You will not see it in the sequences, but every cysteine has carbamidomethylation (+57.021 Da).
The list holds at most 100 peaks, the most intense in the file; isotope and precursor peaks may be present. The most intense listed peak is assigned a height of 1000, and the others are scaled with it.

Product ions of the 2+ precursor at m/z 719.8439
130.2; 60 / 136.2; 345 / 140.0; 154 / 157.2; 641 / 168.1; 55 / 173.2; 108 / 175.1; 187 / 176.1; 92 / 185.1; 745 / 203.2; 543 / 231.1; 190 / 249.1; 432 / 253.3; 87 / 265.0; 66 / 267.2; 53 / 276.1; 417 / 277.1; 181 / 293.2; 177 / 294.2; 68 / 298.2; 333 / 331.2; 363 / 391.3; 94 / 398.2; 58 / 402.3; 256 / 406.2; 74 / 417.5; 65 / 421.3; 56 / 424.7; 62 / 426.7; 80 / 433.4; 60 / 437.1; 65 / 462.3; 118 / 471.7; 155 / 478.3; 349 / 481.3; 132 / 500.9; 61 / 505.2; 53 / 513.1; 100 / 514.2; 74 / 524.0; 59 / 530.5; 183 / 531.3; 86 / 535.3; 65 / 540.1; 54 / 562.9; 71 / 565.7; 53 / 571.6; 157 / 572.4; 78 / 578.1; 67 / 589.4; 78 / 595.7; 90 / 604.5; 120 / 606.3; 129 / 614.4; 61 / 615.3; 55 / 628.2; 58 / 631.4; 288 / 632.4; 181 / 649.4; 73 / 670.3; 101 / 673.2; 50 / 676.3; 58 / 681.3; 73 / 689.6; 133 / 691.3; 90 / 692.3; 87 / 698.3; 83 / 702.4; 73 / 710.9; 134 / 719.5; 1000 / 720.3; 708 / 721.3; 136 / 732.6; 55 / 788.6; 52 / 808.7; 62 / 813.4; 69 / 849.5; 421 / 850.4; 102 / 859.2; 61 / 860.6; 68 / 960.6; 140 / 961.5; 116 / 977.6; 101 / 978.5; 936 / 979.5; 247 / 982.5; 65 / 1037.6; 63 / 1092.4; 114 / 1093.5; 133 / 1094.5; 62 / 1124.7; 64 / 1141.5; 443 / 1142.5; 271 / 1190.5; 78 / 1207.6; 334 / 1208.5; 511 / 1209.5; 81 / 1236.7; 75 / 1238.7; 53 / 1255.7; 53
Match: AILYEENQSDTR (99%)
Monoisotopic mass: 1437.6736 Da
Share of listed intensity explained: 36%
Backbone bonds with an ion: 9 of 11
Protein match: Histidine kinase (KEC54_05010, A0AAX3WL86)
Observed mass: 1437.673 Da
Annotated peaks: 136.2 is immonium Y | 157.2 is a2 | 168.1 is b2-NH3 | 175.1 is y1 | 185.1 is b2 | 276.1 is y2 | 298.2 is b3 | 391.3 is y3 | 433.4 is a4 | 478.3 is y4 | 606.3 is y5 | 691.3 is a6 | 710.9 is p-H2O 2+ | 849.5 is y7 | 850.4 is y7 13C | 978.5 is y8 | 979.5 is y8 13C | 1141.5 is y9 | 1142.5 is y9 13C

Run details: The analysed material came from Methylorubrum extorquens PA1. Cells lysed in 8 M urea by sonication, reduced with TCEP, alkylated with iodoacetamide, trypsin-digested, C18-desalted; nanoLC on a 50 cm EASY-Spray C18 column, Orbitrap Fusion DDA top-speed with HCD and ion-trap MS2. Experimental condition: strain: PA1; material: bacterial cells. Protease: trypsin. Measured on Orbitrap Fusion (HCD). Expect fragment mass errors of up to 0.5 m/z.